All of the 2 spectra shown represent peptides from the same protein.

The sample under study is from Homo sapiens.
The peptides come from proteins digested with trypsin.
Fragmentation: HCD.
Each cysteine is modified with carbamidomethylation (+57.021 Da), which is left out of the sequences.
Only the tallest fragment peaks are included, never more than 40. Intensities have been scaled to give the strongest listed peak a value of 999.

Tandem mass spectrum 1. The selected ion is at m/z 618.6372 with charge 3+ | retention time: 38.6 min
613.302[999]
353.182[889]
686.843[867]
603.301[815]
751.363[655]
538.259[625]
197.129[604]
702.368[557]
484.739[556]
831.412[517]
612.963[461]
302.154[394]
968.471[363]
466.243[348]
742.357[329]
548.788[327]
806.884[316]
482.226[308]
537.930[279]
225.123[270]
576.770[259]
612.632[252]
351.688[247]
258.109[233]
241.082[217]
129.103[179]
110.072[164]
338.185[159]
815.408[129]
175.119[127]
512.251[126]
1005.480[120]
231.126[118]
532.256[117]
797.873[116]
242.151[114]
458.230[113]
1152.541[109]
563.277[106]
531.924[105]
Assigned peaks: 613.302 y9 2+ | 353.182 b3 | 686.843 y10 2+ | 603.301 y4 | 751.363 y11 2+ | 197.129 a2 | 702.368 y5 | 484.739 y7 2+ | 831.412 y6 | 612.963 p-NH3 3+ | 302.154 y4 2+ | 968.471 y7 | 466.243 y3 | 742.357 y11-H2O 2+ | 548.788 y8 2+ | 806.884 y12-NH3 2+ | 482.226 b4 | 225.123 b2 | 576.770 b9 2+ | 612.632 p-H2O 3+ | 351.688 y5 2+ | 258.109 internal QE | 110.072 immonium H | 338.185 y2 | 175.119 y1 | 512.251 b8 2+ | 1005.480 b8-H2O | 242.151 internal LQ | 1152.541 b9
Assignment: (pyro)-QLQEFEKHEVHQYR - 99%

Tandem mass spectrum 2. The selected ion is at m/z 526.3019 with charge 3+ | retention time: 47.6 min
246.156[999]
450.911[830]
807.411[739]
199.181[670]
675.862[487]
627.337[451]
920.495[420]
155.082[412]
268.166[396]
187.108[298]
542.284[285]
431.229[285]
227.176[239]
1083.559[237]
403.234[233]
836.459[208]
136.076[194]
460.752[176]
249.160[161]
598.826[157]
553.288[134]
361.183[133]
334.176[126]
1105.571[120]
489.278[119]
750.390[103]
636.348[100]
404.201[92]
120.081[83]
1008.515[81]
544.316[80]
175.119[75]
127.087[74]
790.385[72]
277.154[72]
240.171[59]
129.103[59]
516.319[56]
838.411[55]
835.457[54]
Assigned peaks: 246.156 y2 | 450.911 y12 3+ | 807.411 y7 | 199.181 a2 | 675.862 y12 2+ | 627.337 y11 2+ | 920.495 y8 | 155.082 internal PG | 268.166 internal LPG | 542.284 y9 2+ | 431.229 internal PGLY | 227.176 b2 | 1083.559 y9 | 136.076 immonium Y | 460.752 y8 2+ | 249.160 internal LY-CO | 598.826 y10 2+ | 361.183 y3 | 334.176 internal GLY | 489.278 y4 | 750.390 y6 | 636.348 y5 | 120.081 immonium F | 544.316 internal PGLYI | 175.119 y1 | 127.087 internal PG-CO | 790.385 y7-NH3 | 277.154 internal LY
Assignment: ILPGLYIGNFKDAR - 99%

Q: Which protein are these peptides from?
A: Dual specificity protein phosphatase 22 (DUSP22, Q9NRW4).

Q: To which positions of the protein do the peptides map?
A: ILPGLYIGNFKDAR (8-21), QLQEFEKHEVHQYR (134-147).

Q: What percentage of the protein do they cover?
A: In residues: 28 of 184, or 15%.